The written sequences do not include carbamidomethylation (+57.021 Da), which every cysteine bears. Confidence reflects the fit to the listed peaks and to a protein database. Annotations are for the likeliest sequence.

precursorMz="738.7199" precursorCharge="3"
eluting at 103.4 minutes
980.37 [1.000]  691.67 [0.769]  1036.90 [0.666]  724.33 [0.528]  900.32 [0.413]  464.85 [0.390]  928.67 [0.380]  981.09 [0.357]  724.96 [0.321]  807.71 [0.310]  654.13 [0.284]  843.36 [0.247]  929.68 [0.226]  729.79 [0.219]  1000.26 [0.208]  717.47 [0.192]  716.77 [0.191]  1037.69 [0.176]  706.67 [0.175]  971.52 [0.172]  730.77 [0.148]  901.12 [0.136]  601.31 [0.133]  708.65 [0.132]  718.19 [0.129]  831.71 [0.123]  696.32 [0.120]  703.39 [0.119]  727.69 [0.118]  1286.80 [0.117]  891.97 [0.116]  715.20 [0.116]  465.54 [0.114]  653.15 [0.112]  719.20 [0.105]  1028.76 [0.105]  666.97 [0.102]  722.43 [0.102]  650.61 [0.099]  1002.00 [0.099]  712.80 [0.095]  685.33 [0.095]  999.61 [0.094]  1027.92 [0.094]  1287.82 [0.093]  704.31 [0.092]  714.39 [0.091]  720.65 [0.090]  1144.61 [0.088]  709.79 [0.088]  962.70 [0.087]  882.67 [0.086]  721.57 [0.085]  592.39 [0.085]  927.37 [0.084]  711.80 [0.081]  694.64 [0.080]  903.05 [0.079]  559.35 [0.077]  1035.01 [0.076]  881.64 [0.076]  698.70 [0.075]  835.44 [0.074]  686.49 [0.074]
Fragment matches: [(928.67, "y9"), (464.85, "y9++"), (592.39, "y11++"), (714.39, "y13++"), (807.71, "y15++"), (843.36, "y16++"), (900.32, "y17++"), (980.37, "y18++"), (1036.90, "y19++"), (691.67, "y19+++"), (601.31, "b5"), (1286.80, "b11"), (1035.01, "b19++"), (717.47, "y7-NH3"), (929.68, "y9 isotope"), (1287.82, "b11 isotope")]
Match: [Carbamyl]-VICNASVEDRVPPFLRGGGK (very likely)
Elemental formula: C95H156N30O29S
Theoretical neutral mass: 2213.1375 Da
Bonds covered: 9 of 19
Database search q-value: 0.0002
Source protein: Ribonuclease PH (rph, P28619)
Location: 37-56
Organism: Bacillus subtilis
Order not fixed by the main ion series: S6-V7, E8-D9, R10-V11, P12-G19

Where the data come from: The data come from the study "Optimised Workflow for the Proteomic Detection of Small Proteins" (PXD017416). Sampled organism(s): Bacillus subtilis subsp. subtilis str. 168. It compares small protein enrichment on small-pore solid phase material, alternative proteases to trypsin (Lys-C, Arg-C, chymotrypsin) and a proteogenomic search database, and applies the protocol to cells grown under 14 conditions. The proteins were cleaved with trypsin. The experiment used CID for fragmentation. The fragment scans are low resolution (about ±0.5 m/z).